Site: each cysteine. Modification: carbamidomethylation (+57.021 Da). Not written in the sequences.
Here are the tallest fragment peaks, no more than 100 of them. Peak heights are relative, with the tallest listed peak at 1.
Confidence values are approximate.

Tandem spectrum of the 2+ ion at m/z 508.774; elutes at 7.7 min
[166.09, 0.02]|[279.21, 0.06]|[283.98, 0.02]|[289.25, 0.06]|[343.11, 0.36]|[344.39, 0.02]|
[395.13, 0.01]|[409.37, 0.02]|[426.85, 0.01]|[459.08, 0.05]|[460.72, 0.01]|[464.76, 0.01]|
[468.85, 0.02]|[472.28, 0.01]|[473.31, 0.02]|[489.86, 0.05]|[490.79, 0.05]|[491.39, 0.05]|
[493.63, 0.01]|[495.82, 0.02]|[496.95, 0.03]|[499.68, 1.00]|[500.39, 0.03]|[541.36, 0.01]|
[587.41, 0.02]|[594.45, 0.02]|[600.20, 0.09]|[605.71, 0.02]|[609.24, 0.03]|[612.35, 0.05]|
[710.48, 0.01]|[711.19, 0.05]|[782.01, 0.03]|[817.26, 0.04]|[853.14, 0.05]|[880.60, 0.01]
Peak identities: 289.25 is y3+ +AAK, 459.08 is y5+ +AV, 587.41 is y6+ +Q, 817.26 is y8+ +TE, 612.35 is b6-NH3+, 711.19 is b7-NH3+, 499.68 is precursor-H2O++
Best candidate: QATEQAVAAK (confidence 90%)
Modifications: none; Share of listed intensity explained: 53%; Backbone bonds with an ion: 4 of 9; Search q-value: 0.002; Source protein: Cell wall hydrolase/muramidase (acm2, F9URD9); Order taken from the database: Q1-A2, T3-E4, A6-V7, A8-K10

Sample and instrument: Sampled organism(s): Lactiplantibacillus plantarum WCFS1. The sample: strain: WCFS1; material: culture supernatant proteins; medium: chemically defined medium; extract: TCA precipitation, SDS-PAGE gel slices; genotype: lgt deletion mutant; fraction: gel slice 1. Proteins were cut into peptides with trypsin. Acquisition details: instrument LTQ Orbitrap, fragmentation CID. Fragment tolerance: 0.5 m/z.